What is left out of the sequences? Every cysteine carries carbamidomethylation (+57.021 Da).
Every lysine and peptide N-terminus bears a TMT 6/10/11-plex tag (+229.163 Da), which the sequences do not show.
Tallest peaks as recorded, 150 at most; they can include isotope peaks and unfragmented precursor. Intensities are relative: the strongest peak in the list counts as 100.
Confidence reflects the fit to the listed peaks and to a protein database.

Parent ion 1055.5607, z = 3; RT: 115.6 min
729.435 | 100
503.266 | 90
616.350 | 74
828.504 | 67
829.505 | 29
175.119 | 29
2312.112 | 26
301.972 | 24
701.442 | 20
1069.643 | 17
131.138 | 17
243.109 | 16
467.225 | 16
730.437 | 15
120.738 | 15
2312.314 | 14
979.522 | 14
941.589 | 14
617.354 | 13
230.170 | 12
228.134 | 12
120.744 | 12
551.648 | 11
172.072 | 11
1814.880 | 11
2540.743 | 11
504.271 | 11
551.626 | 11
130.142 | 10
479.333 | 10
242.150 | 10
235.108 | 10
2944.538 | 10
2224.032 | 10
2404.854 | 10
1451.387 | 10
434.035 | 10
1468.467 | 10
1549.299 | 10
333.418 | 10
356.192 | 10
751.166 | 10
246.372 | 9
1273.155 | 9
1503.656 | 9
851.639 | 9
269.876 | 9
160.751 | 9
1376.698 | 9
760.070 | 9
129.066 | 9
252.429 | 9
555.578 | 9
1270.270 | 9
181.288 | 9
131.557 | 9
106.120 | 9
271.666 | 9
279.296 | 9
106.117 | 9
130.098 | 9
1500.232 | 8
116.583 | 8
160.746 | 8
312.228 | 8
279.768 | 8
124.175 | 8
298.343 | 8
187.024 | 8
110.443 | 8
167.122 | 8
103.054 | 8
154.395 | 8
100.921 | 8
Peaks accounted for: b5 at 729.435; b3 at 503.266; b4 at 616.350; b6 at 828.504; b6 isotope at 829.505; y1 at 175.119; a5 at 701.442; b8 at 1069.643; reporter ion at 131.138; internal GNA at 243.109; b5 isotope at 730.437; y8 at 979.522; b7 at 941.589; b4 isotope at 617.354; whole tag at 230.170; b3 isotope at 504.271; reporter ion at 130.142; internal LGNA at 356.192
Best candidate: TGDLIVIQLGNAIEDFEQYATLNIER (fairly high, 90%)
Mods: only the fixed ones
Molecular formula: C138[13C]4H227N34[15N]O46
Mass error: -0.0 ppm
Backbone bonds with an ion: 8 of 25
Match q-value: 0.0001
Taxon: Drosophila melanogaster
Order not shown by the fragments: T1-D3, L9-Q18, Y19-E25

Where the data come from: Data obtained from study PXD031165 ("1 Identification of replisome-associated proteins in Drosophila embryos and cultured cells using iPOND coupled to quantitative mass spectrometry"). The sample originates from Drosophila melanogaster. Sample conditions: material: whole embryos; time: 3-5 h after egg laying (post-MZT); extract: iPOND streptavidin pull-down of EdU-labelled nascent chromatin; multiplexed conditions: EdU pulse and thymidine chase replicates. Proteolytic enzyme: trypsin. Fragment ions were generated by HCD.